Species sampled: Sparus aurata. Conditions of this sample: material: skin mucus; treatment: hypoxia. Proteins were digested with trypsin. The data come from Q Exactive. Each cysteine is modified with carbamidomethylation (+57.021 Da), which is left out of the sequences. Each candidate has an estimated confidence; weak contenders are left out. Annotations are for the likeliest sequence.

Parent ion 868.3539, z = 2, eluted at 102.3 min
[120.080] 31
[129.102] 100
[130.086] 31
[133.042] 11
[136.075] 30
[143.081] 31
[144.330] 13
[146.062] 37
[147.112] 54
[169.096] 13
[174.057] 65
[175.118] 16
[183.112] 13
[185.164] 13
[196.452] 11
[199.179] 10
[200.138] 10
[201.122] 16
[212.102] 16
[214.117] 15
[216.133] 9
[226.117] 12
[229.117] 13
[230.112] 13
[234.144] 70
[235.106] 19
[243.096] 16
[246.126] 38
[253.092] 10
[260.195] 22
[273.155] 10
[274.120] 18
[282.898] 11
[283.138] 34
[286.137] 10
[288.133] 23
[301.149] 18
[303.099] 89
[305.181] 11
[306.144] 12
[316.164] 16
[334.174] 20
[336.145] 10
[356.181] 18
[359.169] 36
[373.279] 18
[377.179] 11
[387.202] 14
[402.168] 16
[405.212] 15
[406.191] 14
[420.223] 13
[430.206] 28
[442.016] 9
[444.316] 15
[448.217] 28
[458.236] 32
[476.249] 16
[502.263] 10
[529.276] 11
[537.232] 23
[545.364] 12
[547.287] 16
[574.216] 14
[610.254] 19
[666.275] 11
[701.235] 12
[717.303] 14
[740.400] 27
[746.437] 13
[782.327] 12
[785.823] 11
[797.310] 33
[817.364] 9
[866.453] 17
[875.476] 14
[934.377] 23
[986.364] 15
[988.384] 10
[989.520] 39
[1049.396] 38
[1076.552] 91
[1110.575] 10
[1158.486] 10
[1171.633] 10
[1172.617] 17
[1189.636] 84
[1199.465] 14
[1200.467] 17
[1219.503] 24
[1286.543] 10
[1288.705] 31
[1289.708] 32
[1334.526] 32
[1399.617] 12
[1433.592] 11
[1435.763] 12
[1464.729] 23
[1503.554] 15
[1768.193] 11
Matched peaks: 129.10 y_1-H2O, 303.10 b_2, 234.14 y_2, 174.06 b_1, 147.11 y_1, 1049.40 y_9, 146.06 a_1, 797.31 y_7, 1334.53 y_12, 130.09 y_1-NH3, 1219.50 y_11, 537.23 y_5, 934.38 y_8, 610.25 y_11++, 1200.47 b_10 isotope, 402.17 b_3, 574.22 b_5, 1199.47 b_10, 717.30 y_13++, 406.19 y_4, 666.28 y_6, 1433.59 y_13, 286.14 int(DGI), 216.13 y_2-H2O
Proposed sequence: (+42.01)-MEVDGIDHMEMGDSK, very strong, 99%
PTMs: acetylation on the N-terminus
Chemical formula: C69H110N18O28S3
Monoisotopic mass: 1734.6899 Da
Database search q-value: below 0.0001
Organism: Sparus aurata
Looks chimeric with: AAASFVLSNESNTALLK, charge 2, m/z 868.46; its peaks: 143.08 b_2, 214.12 b_3, 260.20 y_2, 301.15 b_4, 373.28 y_3, 444.32 y_4, 448.22 b_5, 545.36 y_5, 547.29 b_6, 746.44 y_7, 875.48 y_8, 989.52 y_9, 1076.55 y_10, 1189.64 y_11, 1288.71 y_12, 1435.76 y_13